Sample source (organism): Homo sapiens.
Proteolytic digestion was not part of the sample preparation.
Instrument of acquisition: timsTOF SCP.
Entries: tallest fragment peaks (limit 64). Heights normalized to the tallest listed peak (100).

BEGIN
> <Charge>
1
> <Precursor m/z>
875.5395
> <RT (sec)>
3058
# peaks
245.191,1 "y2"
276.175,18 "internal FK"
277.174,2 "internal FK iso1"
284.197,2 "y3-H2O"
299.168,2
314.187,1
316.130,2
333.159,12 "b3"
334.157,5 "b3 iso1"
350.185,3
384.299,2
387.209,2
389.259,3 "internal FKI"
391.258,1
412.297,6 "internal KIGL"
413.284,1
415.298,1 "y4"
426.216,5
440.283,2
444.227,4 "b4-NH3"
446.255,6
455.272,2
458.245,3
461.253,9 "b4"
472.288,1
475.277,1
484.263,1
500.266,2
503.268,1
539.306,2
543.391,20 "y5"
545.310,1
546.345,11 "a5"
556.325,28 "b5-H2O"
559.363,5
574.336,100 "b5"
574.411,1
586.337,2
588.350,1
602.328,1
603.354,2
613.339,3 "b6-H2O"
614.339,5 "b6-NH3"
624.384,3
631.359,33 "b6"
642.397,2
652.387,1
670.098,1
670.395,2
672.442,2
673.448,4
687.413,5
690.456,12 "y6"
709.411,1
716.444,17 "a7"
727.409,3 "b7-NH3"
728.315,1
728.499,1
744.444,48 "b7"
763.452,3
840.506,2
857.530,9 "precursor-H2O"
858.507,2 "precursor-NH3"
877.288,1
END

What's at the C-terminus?
L/I, leucine or isoleucine.

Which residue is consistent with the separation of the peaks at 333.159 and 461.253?
The residue mass of lysine (K) is 128.095, which matches the gap of 128.094.

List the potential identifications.
GQFKIGLI
Est. probability: 99%

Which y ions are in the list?
y2, y4, y5 and y6.